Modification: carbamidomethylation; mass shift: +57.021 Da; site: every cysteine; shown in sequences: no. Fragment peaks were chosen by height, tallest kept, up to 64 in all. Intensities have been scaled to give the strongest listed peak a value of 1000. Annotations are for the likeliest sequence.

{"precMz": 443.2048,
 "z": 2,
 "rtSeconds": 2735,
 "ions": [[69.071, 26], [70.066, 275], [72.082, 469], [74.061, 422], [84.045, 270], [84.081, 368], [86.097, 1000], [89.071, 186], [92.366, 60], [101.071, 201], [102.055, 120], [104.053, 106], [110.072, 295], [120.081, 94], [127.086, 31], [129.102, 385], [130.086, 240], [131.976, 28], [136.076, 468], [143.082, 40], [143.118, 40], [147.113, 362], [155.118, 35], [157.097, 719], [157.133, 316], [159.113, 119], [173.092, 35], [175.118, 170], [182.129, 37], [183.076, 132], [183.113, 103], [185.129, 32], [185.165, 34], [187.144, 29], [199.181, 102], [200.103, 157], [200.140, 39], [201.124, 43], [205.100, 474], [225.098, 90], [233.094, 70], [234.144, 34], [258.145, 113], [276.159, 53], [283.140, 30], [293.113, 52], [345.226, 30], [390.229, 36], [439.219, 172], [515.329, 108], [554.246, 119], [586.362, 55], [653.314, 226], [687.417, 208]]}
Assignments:
- y1+ +K, 147.113
- y2+ +E, 276.159
- y3+ +Y, 439.219
- y4+ +D, 554.246
- y5+ +V, 653.314
- b2+ +TM, 233.094
- y1-H2O+, 129.102
- y1-NH3+, 130.086
- y2-H2O+, 258.145
- a1+, 74.061
- a2+, 205.100
- immonium V, 72.082
- immonium E-H2O, 84.045
- immonium K-NH3, 84.081
- immonium E, 102.055
- immonium M, 104.053
- immonium Y, 136.076
Best hit: TMVDYEK
Confidence: almost certain
Modifications: none
Theoretical neutral mass: 884.3950 Da
Bonds covered: 5 of 6
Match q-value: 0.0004
Precursor neutral mass: 884.395 Da

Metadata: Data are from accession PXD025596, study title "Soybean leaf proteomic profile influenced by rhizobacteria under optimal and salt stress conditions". This one is from Glycine max. Sample conditions: material: leaf; setting: growth chamber, vermiculite; time: 28 days after planting. Protease used: trypsin. Data acquired on Q Exactive HF.